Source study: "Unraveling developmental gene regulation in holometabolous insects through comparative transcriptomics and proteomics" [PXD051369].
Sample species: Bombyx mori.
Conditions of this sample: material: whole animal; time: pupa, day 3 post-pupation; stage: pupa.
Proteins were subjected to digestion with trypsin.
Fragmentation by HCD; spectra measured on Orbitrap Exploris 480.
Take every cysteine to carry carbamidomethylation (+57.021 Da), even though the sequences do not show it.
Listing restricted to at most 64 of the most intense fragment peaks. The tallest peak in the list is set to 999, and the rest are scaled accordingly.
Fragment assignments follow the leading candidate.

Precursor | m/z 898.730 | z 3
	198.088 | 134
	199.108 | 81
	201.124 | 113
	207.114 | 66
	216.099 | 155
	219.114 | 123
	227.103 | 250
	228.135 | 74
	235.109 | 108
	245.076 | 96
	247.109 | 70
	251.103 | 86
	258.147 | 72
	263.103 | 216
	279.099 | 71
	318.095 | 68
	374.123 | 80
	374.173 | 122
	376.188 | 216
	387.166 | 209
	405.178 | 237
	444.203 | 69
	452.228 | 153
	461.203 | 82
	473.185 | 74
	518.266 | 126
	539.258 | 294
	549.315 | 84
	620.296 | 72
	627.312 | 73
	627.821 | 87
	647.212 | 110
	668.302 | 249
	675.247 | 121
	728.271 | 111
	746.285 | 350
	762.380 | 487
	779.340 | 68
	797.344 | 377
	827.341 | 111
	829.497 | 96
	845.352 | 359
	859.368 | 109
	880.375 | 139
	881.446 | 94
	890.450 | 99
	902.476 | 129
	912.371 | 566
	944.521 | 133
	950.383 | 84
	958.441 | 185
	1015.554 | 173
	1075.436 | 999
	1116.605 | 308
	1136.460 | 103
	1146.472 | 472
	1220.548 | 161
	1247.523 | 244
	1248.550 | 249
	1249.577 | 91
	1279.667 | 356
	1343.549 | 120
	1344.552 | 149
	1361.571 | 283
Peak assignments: [(452.228, "y_4"), (539.258, "y_5 +S"), (668.302, "y_6 +E"), (797.344, "y_7 +E"), (912.371, "y_8 +D"), (1075.436, "y_9 +Y"), (1146.472, "y_10 +A"), (1247.523, "y_11 +T"), (1361.571, "y_12 +N"), (258.147, "b_3 +VAS"), (746.285, "b_7"), (845.352, "b_8 +V"), (958.441, "b_9 +I"), (1220.548, "b_11 +FD"), (779.340, "y_7-H2O"), (1343.549, "y_12-H2O"), (1344.552, "y_12-NH3"), (728.271, "b_7-H2O"), (827.341, "b_8-H2O"), (198.088, "internal NT-H2O"), (207.114, "internal AY-CO"), (216.099, "internal NT"), (228.135, "internal IN"), (235.109, "internal AY"), (245.076, "internal DE"), (251.103, "internal YD-CO"), (263.103, "internal FD"), (279.099, "internal YD"), (318.095, "internal SDD"), (374.123, "internal DEE"), (376.188, "internal IFD")]
Shortlist:
1. VASDDEEVIFDINTAYDEESGGYR, near certain
Modified residues: none
Elemental formula: C115H168N28O47
Calculated monoisotopic mass: 2693.1617 Da
Share of listed intensity explained: 58%
Backbone bonds with an ion: 14 of 23